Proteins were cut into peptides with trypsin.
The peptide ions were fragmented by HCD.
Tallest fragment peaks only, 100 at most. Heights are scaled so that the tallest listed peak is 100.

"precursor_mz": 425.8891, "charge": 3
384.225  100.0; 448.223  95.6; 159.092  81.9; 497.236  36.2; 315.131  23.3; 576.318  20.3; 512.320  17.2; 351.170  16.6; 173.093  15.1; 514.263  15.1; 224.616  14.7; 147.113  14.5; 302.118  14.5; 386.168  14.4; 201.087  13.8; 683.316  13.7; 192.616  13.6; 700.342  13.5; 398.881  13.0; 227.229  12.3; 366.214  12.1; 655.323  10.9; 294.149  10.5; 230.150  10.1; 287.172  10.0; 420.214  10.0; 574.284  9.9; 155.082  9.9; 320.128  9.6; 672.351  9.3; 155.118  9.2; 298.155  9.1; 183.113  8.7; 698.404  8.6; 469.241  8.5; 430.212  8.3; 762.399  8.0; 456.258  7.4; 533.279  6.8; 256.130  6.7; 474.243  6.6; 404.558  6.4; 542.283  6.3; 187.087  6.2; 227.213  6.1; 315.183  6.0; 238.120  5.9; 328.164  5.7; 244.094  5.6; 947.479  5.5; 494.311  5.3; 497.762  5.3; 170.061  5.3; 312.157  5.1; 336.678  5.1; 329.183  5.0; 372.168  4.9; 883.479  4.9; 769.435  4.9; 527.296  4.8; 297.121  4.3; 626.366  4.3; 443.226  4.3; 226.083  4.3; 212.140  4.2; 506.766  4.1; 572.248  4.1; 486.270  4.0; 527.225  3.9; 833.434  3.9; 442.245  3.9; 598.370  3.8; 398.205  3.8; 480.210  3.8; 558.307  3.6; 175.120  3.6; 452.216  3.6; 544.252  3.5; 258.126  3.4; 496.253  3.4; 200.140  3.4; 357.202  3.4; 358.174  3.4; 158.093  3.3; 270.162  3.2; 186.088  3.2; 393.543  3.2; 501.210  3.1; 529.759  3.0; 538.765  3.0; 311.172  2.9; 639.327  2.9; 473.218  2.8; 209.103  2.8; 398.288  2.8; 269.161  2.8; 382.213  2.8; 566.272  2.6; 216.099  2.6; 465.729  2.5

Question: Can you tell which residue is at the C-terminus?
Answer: Lysine, written K.

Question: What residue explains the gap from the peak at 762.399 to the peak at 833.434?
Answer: Gap of 71.035 observed, consistent with residue mass 71.037 for alanine (A).

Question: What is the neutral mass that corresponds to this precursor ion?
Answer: Take the m/z, subtract 1.00728, multiply what remains by 3, and you get 1274.645 Da.

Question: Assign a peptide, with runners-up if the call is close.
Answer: KAENAWKPGM[+15.9949]K
Match confidence: 99%

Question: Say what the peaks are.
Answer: 147.113 is y(1), 294.149 is y(2), 351.170 is y(3), 448.223 is y(4), 224.616 is y(4)++, 576.318 is y(5), 762.399 is y(6), 833.434 is y(7), 947.479 is y(8), 474.243 is y(8)++, 538.765 is y(9)++, 574.284 is y(10)++, 200.140 is b(2), 329.183 is b(3), 443.226 is b(4), 514.263 is b(5), 700.342 is b(6), 230.150 is y(2)-CH4SO, 287.172 is y(3)-CH4SO, 384.225 is y(4)-CH4SO, 430.212 is y(4)-H2O, 192.616 is y(4)-CH4SO++, 512.320 is y(5)-CH4SO, 698.404 is y(6)-CH4SO, 769.435 is y(7)-CH4SO, 883.479 is y(8)-CH4SO, 442.245 is y(8)-CH4SO++, 465.729 is y(8)-NH3++, 506.766 is y(9)-CH4SO++, 529.759 is y(9)-H2O++, 542.283 is y(10)-CH4SO++, 183.113 is b(2)-NH3, 311.172 is b(3)-H2O, 312.157 is b(3)-NH3, 496.253 is b(5)-H2O, 497.236 is b(5)-NH3, 683.316 is b(6)-NH3, 486.270 is a(5), 672.351 is a(6), 404.558 is precursor-CH4SO+++, 420.214 is precursor-NH3+++, 155.082 is internal PG, 158.093 is internal NA-CO, 173.093 is internal AE-CO, 186.088 is internal NA, 201.087 is internal AE, 216.099 is internal EN-CO, 226.083 is internal EN-H2O, 244.094 is internal EN, 258.126 is internal AW, 297.121 is internal AEN-H2O, 302.118 is internal PGM[+15.9949], 315.131 is internal AEN, 315.183 is internal WK, 372.168 is internal NAW, 386.168 is internal AENA, 501.210 is internal ENAW, 159.092 is Imm-W

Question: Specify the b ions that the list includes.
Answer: b2, b3, b4, b5 and b6.

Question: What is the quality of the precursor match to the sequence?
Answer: From the calculated m/z, 425.8887, an error of +1.0 ppm follows.

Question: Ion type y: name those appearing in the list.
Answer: y1, y2, y3, y4, y5, y6, y7, y8, y9 and y10.

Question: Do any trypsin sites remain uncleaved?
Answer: Yes, 1; the enzyme did not cut after K1.